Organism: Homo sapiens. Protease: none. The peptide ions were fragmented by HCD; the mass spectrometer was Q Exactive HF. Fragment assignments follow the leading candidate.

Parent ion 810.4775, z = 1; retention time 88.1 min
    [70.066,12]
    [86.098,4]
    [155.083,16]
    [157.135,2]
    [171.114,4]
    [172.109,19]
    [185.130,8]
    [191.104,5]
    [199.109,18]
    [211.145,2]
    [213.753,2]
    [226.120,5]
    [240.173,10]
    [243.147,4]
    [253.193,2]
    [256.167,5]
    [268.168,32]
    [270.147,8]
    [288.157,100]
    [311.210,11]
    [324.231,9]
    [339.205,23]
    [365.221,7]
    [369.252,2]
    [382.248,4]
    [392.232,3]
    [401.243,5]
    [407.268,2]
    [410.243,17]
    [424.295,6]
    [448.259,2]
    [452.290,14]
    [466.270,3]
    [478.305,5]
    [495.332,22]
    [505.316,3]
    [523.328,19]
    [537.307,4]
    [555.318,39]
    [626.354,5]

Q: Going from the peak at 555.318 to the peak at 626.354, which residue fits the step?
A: The spacing comes out at 71.036. That corresponds to alanine (A), residue mass 71.037.

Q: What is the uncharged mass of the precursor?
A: Neutral mass = 1 × (m/z − 1.00728) = 809.470 Da.

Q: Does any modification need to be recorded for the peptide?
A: No modification to report.

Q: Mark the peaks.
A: 191.104 -> y2; 288.157 -> y3; 401.243 -> y4; 555.318 -> y6; 626.354 -> y7; 185.130 -> b2; 256.167 -> b3; 410.243 -> b5; 523.328 -> b6; 270.147 -> y3-H2O; 537.307 -> y6-H2O; 392.232 -> b5-H2O; 505.316 -> b6-H2O; 157.135 -> a2; 382.248 -> a5; 495.332 -> a6; 155.083 -> int(PG); 171.114 -> int(GL); 199.109 -> int(PT); 211.145 -> int(LP); 226.120 -> int(APG); 268.168 -> int(PGL); 339.205 -> int(LAPG); 365.221 -> int(PGLP); 466.270 -> int(PGLPT); 70.066 -> imm(P); 86.098 -> imm(L/I)

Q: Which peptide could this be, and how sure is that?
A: ALAPGLPTA
Confidence: very high

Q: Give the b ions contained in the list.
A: b2, b3, b5 and b6.